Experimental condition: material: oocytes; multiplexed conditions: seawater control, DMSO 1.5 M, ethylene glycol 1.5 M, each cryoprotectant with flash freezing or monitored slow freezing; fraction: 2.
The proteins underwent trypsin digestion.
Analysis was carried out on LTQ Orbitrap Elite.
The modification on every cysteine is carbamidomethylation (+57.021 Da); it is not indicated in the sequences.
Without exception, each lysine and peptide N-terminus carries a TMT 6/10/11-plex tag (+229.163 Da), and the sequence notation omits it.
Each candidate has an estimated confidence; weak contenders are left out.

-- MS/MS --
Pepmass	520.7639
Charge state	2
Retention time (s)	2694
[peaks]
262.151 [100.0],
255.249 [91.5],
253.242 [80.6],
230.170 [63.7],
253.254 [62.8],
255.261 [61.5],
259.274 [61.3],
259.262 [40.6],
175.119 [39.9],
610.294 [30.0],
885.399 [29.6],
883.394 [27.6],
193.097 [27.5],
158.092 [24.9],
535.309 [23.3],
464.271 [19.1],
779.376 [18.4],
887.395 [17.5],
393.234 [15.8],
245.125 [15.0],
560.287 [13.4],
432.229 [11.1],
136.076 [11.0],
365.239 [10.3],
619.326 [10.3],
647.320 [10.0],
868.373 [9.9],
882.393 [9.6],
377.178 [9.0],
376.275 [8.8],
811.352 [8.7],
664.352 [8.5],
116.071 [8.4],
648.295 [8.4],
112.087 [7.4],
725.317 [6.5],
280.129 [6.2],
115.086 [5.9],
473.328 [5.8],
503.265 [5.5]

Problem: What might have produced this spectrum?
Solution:
1. YAAEDSR (confident)

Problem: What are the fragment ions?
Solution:
ion	m/z
immonium R-NH3	112.087
immonium Y	136.076
y1-NH3	158.092
y1	175.119
cleaved tag	230.170
y2-NH3	245.125
y2	262.151
y5-H2O^2	280.129
a1	365.239
y3	377.178
b1	393.234
b2	464.271
b3	535.309
y6	648.295
b4	664.352
b5	779.376

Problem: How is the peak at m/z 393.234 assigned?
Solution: m/z 393.234 = b1; the first residue (Y), charge 1+.

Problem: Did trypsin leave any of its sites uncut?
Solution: None.

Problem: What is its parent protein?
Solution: Molecular chaperone DnaK (MGAL_10B029984, A0A8B6FW92), residues 566 to 572.

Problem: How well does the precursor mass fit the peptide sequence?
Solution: Error in ppm: -0.5 (calculated m/z 520.7641).